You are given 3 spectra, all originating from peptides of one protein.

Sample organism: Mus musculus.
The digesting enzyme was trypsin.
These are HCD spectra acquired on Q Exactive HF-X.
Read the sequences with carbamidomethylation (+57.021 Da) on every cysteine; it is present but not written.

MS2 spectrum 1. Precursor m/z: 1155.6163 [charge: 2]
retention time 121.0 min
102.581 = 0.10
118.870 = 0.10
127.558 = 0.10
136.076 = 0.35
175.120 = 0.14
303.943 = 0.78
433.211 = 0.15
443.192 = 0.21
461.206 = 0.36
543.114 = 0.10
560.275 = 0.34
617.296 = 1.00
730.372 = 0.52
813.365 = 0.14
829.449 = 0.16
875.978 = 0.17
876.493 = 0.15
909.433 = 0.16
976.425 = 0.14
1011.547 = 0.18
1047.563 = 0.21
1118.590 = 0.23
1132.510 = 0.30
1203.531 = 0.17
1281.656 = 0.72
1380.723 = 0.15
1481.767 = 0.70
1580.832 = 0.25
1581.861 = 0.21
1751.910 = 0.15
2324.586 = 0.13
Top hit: [-17.0265]-QVSYVGLVTVYAYSHSVSLVR
Reliability: 99%
Lower-ranked matches: none
What each peak is: {"175.12": "y1", "1047.56": "y9", "1118.59": "y10", "1281.66": "y11", "1380.72": "y12", "1481.77": "y13", "1580.83": "y14", "875.98": "y16++", "461.21": "b4", "560.28": "b5", "617.30": "b6", "730.37": "b7", "829.45": "b8", "443.19": "b4-H2O", "1011.55": "b10-H2O", "433.21": "a4", "136.08": "immonium Y"}

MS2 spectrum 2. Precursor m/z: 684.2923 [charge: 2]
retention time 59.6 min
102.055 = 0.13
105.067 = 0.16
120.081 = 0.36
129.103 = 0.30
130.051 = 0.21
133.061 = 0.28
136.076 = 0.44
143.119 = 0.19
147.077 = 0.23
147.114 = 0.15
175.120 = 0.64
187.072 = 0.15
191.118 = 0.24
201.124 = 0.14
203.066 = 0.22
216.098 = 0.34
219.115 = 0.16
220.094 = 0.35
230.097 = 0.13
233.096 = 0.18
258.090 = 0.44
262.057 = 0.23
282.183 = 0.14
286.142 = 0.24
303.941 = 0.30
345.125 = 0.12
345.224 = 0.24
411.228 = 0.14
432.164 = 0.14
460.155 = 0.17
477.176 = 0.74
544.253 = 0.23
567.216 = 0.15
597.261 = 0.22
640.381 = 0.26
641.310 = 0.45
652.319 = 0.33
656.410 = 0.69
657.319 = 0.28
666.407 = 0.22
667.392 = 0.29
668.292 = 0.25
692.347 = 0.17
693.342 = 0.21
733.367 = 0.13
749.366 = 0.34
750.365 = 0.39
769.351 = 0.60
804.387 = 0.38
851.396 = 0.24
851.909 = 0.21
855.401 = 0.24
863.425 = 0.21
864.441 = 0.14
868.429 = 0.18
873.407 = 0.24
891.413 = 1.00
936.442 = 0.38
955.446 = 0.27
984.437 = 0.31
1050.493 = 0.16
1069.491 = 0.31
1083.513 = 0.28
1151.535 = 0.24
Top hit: WRAQDFSPCSN
Reliability: 99%
Lower-ranked matches: none
What each peak is: {"133.06": "y1", "220.09": "y2", "477.18": "y4", "657.32": "b5", "804.39": "b6", "891.41": "b7", "203.07": "y2-NH3", "460.16": "y4-NH3", "873.41": "b7-H2O", "345.13": "int SPC", "120.08": "immonium F"}

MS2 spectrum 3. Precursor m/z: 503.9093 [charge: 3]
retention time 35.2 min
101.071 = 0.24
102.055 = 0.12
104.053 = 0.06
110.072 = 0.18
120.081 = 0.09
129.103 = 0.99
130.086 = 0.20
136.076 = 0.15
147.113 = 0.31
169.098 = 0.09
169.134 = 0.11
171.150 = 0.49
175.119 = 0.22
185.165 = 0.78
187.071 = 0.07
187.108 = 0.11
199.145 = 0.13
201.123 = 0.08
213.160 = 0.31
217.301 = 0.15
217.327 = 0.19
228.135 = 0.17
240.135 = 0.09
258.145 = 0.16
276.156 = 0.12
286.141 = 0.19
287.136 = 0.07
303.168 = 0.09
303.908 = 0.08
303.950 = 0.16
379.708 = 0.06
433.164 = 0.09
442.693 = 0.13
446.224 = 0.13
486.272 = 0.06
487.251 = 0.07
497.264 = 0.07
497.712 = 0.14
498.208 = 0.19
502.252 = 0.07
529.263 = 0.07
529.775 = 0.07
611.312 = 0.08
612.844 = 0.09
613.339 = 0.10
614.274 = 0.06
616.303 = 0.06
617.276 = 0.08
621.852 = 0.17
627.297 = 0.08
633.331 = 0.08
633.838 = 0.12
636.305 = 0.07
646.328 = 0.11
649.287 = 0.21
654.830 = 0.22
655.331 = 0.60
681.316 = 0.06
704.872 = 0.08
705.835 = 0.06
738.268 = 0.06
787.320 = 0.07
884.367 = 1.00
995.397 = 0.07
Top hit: VLADVQPCHNNDK
Reliability: 99%
Lower-ranked matches: none
What each peak is: {"147.11": "y1", "627.30": "y5", "787.32": "y6", "884.37": "y7", "442.69": "y7++", "649.29": "y11++", "705.84": "y12++", "213.16": "b2", "129.10": "y1-H2O", "130.09": "y1-NH3", "995.40": "y8-NH3", "497.71": "y8-H2O++", "498.21": "y8-NH3++", "185.17": "a2", "286.14": "int ADV", "738.27": "int PCHNND", "101.07": "immonium Q", "110.07": "immonium H"}

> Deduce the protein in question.
Mucin-2 (Fcgbp, E9Q9C6).